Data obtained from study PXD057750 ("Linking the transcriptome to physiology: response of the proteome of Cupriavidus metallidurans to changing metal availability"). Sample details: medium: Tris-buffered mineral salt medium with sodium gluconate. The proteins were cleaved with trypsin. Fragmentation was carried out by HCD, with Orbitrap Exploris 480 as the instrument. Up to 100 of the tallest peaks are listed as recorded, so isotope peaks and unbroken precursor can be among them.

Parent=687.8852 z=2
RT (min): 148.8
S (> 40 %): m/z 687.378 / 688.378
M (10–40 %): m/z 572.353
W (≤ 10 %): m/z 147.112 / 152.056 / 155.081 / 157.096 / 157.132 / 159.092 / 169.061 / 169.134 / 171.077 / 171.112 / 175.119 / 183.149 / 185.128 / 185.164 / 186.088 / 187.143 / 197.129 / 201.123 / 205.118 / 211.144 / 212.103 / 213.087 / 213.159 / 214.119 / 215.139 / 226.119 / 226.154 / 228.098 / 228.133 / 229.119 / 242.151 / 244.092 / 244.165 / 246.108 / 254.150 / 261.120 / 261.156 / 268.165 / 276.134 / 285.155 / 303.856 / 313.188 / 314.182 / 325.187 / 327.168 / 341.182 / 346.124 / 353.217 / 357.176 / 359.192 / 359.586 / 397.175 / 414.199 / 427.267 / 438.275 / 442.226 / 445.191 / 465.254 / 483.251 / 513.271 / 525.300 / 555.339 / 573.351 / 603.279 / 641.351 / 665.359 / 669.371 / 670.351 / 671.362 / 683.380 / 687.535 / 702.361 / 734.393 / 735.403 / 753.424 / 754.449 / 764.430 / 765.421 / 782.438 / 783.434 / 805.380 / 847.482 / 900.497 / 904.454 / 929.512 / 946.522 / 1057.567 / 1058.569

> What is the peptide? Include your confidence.
LPNISASVFQLVS (confident, 99%)

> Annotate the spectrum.
a2 183.149
y2 205.118
b2 211.144
int(SAS-H2O) 228.098
int(SAS) 246.108
b3 325.187
int(ISAS) 359.192
b4 438.275
b5 525.300
b7-H2O 665.359
b7 683.380
a8 754.449
b8-H2O 764.430
b8-NH3 765.421
b8 782.438
b9 929.512
b10 1057.567
b10 M+1 1058.569

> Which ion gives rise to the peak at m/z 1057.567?
The ion at m/z 1057.567 is b10, corresponding to the first 10 residues (LPNISASVFQ), charge 1+.

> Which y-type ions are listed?
y2.

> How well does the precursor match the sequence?
A theoretical m/z of 687.8850 puts the error at +0.3 ppm.

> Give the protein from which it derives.
Isocitrate dehydrogenase [NADP] (icdA, Q1LGX5), residues 85 to 97.